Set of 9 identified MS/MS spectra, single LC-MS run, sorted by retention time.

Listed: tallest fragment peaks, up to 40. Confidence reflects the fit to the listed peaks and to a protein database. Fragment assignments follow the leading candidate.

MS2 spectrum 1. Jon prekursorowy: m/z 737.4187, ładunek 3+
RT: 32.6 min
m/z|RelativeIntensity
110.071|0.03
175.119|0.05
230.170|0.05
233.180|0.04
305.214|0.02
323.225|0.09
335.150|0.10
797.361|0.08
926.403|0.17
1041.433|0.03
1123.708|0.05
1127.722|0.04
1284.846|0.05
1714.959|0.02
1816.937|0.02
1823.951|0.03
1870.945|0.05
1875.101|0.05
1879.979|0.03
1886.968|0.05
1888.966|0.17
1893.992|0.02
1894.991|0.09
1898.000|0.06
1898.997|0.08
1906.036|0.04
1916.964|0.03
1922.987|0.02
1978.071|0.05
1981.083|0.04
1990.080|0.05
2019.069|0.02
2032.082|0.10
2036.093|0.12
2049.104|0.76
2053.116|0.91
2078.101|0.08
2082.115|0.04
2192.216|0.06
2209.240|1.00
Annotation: y1 175.119, y2 335.150, y6 797.361, y7 926.403, y8 1041.433, b3 1284.846, intact tag 305.214
Top hit: [TMTpro]-K[TMTpro]K[TMTpro]DEGLYEC[Carbamidomethyl]R
Estimated probability: 0.90
Modified residues: a TMTpro tag on the N-terminus, a TMTpro tag on K1, a TMTpro tag on K2 and carbamidomethylation on C9; Theoretical neutral mass: 2209.2347 Da; Bond coverage: 5 of 9; Neutral mass: 2209.234 Da

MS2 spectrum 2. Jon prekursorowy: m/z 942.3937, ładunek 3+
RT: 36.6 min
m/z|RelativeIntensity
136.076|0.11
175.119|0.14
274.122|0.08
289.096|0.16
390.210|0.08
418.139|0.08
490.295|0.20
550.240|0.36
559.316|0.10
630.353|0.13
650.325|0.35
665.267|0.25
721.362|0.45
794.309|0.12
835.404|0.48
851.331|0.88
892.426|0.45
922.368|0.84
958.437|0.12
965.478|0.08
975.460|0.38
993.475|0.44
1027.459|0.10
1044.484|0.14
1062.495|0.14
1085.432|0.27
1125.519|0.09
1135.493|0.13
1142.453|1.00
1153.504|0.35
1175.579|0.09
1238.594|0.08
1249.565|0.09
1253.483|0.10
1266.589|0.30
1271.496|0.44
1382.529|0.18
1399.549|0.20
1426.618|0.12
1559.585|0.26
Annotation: y1 175.119, y3 390.210, y4 550.240, y5 665.267, y6 794.309, y7 851.331, y8 922.368, y9 1085.432, y10 1142.453, y11 1271.496, y12 1399.549, y13 1559.585, b2 490.295, b3 650.325, b4 721.362, b5 835.404, b6 892.426, b7 993.475, b8 1153.504, b9 1266.589, b10 1426.618, y11-H2O 1253.483, y12-NH3 1382.529, b7-H2O 975.460, b8-H2O 1135.493, b9-NH3 1249.565, a7 965.478, a9 1238.594, int. C[Carbamidomethyl]L 274.122, int. QC[Carbamidomethyl] 289.096, int. C[Carbamidomethyl]QE 418.139, immonium Y 136.076
Top hit: [TMTpro]-GQC[Carbamidomethyl]ANGTC[Carbamidomethyl]LC[Carbamidomethyl]QEGYAGEDC[Carbamidomethyl]SQR
Estimated probability: 0.99
Modified residues: a TMTpro tag on the N-terminus, carbamidomethylation on C3, carbamidomethylation on C8, carbamidomethylation on C10 and carbamidomethylation on C19; Theoretical neutral mass: 2824.1594 Da; Bond coverage: 19 of 21; Neutral mass: 2824.159 Da

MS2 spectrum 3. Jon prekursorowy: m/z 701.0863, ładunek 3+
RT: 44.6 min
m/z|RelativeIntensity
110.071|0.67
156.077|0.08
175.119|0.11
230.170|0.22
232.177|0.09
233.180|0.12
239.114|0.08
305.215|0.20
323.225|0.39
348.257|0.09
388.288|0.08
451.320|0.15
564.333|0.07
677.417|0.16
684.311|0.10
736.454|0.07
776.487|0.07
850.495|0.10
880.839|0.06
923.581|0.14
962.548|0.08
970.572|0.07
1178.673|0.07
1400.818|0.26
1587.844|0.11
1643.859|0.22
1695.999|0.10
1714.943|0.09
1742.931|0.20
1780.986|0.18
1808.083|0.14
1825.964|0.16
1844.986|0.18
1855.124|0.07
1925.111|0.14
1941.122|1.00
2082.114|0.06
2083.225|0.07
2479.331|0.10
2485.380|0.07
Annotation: y4 736.454, y5 850.495, y8 1178.673, b3 923.581, b9 1855.124, a1 348.257, intact tag 305.215
Top hit: [TMTpro]-AK[TMTpro]DSLQNGK[TMTpro]LD
Estimated probability: 0.90
Modified residues: a TMTpro tag on the N-terminus, a TMTpro tag on K2 and a TMTpro tag on K9; Theoretical neutral mass: 2100.2361 Da; Bond coverage: 4 of 10; Neutral mass: 2100.237 Da

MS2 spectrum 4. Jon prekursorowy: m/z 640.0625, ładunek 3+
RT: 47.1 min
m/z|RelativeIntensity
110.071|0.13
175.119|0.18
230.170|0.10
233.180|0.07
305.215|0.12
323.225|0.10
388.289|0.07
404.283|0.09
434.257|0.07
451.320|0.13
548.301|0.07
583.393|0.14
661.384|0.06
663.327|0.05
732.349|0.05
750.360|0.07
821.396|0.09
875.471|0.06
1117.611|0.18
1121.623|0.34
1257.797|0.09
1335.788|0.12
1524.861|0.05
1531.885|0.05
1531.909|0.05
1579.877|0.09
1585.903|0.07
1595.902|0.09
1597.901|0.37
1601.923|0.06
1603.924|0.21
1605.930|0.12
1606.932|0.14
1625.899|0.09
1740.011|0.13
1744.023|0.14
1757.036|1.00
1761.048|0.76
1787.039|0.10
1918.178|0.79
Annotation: y1 175.119, y5 583.393, y8 1257.797, b1 434.257, b2 548.301, b3 661.384, b6 1335.788, b8 1531.909, parent 1918.178, intact tag 305.215
Top hit: [TMTpro]-ENINQK[TMTpro]PVVLR
Estimated probability: 0.90
Modified residues: a TMTpro tag on the N-terminus and a TMTpro tag on K6; Theoretical neutral mass: 1917.1657 Da; Bond coverage: 6 of 10; Neutral mass: 1917.166 Da

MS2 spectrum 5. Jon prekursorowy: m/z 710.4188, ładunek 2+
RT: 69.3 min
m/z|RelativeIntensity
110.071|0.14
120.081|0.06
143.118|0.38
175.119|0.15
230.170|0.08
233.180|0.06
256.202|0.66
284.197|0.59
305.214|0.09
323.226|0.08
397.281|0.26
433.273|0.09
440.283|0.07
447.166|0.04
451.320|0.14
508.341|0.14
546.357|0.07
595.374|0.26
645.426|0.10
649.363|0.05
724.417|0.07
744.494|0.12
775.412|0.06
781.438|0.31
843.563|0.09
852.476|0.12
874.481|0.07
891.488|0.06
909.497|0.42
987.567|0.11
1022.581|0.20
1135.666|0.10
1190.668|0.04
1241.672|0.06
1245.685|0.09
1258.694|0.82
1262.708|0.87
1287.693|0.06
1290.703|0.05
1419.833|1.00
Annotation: y1 175.119, y6 775.412, y7 874.481, y8 987.567, b1 433.273, b2 546.357, b3 645.426, b4 744.494, b5 843.563, y3-NH3 447.166, parent 1419.833, intact tag 305.214
Top hit: [TMTpro]-QLVVVLC[Carbamidomethyl]ER
Estimated probability: 0.90
Modified residues: a TMTpro tag on the N-terminus and carbamidomethylation on C7; Theoretical neutral mass: 1418.8240 Da; Bond coverage: 6 of 8; Neutral mass: 1418.823 Da

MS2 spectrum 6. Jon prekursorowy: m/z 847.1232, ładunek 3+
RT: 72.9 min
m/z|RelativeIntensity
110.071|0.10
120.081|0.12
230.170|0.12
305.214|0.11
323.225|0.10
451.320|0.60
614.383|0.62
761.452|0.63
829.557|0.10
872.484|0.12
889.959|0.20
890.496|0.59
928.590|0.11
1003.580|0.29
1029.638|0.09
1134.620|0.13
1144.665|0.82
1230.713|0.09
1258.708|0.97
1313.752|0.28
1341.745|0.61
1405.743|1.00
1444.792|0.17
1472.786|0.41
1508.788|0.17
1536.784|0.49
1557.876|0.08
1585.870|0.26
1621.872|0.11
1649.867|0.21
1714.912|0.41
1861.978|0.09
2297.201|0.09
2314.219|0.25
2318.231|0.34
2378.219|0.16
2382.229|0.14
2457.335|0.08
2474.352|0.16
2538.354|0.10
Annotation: y1 451.320, y2 614.383, y3 761.452, y4 890.496, y5 1003.580, y6 1134.620, b6 928.590, b7 1029.638, b8 1144.665, b9 1258.708, b10 1405.743, b11 1536.784, b12 1649.867, b13^2+ 889.959, y4-H2O 872.484, b10-CH4SO 1341.745, b11-CH4SO 1472.786, b12-CH4SO 1585.870, b13-CH4SO 1714.912, b14-CH4SO 1861.978, a9 1230.713, a11 1508.788, a12 1621.872, immonium F 120.081, intact tag 305.214
Top hit: [TMTpro]-RPLSVATDNM[Oxidation]MLEFYK[TMTpro]
Estimated probability: 0.99
Modified residues: a TMTpro tag on the N-terminus, oxidation on M10 and a TMTpro tag on K16; Theoretical neutral mass: 2538.3471 Da; Bond coverage: 10 of 15; Neutral mass: 2538.348 Da

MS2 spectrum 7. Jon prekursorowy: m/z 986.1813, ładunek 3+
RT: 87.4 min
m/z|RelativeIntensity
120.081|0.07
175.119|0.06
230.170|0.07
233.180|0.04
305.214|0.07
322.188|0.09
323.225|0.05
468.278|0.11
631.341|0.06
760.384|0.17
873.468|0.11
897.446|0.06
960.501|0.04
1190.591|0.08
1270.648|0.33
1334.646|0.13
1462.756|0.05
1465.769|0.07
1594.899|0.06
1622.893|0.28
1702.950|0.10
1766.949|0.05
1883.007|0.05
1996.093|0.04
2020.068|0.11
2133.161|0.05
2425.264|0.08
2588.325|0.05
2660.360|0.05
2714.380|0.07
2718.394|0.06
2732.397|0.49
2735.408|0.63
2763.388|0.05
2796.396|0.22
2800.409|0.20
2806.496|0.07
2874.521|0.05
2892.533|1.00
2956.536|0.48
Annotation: y1 175.119, y2 322.188, y10 1334.646, y11 1766.949, b1 468.278, b2 631.341, b3 760.384, b4 873.468, b5 960.501, b7 1190.591, b8 1622.893, b10 1883.007, b11 1996.093, y7-CH4SO 897.446, y10-CH4SO 1270.648, y11-CH4SO 1702.950, y14-CH4SO 2020.068, y15-CH4SO 2133.161, y17-CH4SO 2425.264, a8 1594.899, parent 2956.536, immonium F 120.081, intact tag 305.214
Top hit: [TMTpro]-YYEISTEK[TMTpro]PYLSYLM[Oxidation]EFR
Estimated probability: 0.99
Modified residues: a TMTpro tag on the N-terminus, a TMTpro tag on K8 and oxidation on M15; Theoretical neutral mass: 2955.5225 Da; Bond coverage: 11 of 17; Neutral mass: 2955.522 Da

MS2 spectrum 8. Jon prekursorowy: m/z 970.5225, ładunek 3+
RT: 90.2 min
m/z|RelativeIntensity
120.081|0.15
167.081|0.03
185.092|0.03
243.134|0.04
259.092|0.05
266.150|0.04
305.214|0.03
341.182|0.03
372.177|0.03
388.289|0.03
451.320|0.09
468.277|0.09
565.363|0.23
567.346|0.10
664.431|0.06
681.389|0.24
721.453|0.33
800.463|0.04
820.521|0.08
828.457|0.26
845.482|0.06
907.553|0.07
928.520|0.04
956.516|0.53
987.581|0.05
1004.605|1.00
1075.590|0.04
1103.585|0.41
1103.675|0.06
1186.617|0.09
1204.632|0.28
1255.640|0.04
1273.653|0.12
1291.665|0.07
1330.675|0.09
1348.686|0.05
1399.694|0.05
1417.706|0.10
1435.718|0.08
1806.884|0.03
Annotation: y1 451.320, y2 565.363, y3 664.431, y4 721.453, y5 820.521, y6 907.553, y7 1004.605, y8 1103.675, b1 468.277, b2 567.346, b3 681.389, b4 828.457, b5 956.516, b6 1103.585, b7 1204.632, b8 1291.665, b9 1348.686, b10 1435.718, b13 1806.884, y7-NH3 987.581, b7-H2O 1186.617, b8-H2O 1273.653, b9-H2O 1330.675, b10-H2O 1417.706, a4 800.463, a5 928.520, a6 1075.590, int. PS-H2O 167.081, int. PS 185.092, int. LE 243.134, int. EE 259.092, int. PSVG 341.182, int. LEE 372.177, immonium F 120.081, intact tag 305.214
Top hit: [TMTpro]-YVNFQFTSGSLEEVPSVGVNK[TMTpro]
Estimated probability: 0.99
Modified residues: a TMTpro tag on the N-terminus and a TMTpro tag on K21; Theoretical neutral mass: 2908.5468 Da; Bond coverage: 18 of 20; Neutral mass: 2908.546 Da

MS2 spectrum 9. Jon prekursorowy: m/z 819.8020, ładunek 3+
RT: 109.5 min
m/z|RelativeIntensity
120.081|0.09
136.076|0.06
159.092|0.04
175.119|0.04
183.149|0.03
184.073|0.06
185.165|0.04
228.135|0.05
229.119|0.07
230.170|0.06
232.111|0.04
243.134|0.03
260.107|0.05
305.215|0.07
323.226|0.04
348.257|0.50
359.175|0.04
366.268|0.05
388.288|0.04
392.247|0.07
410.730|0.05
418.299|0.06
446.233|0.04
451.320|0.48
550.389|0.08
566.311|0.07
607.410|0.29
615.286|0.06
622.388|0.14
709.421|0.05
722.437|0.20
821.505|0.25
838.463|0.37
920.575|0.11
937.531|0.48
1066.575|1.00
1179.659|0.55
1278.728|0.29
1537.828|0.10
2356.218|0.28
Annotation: y1 451.320, y2 550.389, y3 607.410, y4 722.437, y5 821.505, y6 920.575, b1 418.299, b3 622.388, b4 709.421, b5 838.463, b6 937.531, b7 1066.575, b8 1179.659, b9 1278.728, b11 1537.828, int. VQ 228.135, int. EV 229.119, int. QM-CO 232.111, int. EL 243.134, int. QM 260.107, int. VQM 359.175, immonium F 120.081, intact tag 305.215
Top hit: [TMTpro]-LGFSEVELVQMVVDGVK[TMTpro]
Estimated probability: 0.99
Modified residues: a TMTpro tag on the N-terminus and a TMTpro tag on K17; Theoretical neutral mass: 2456.3846 Da; Bond coverage: 14 of 16; Neutral mass: 2456.384 Da

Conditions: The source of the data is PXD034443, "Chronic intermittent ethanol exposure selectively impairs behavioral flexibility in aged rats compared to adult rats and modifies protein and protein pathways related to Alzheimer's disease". Origin (species): Rattus norvegicus. Sample conditions: material: hippocampus; time: aged (70 weeks old at start); tmt mix: ethanol gavage and water gavage rats; fraction: 8. The protease used was trypsin. Mass spectrometer: Q Exactive HF.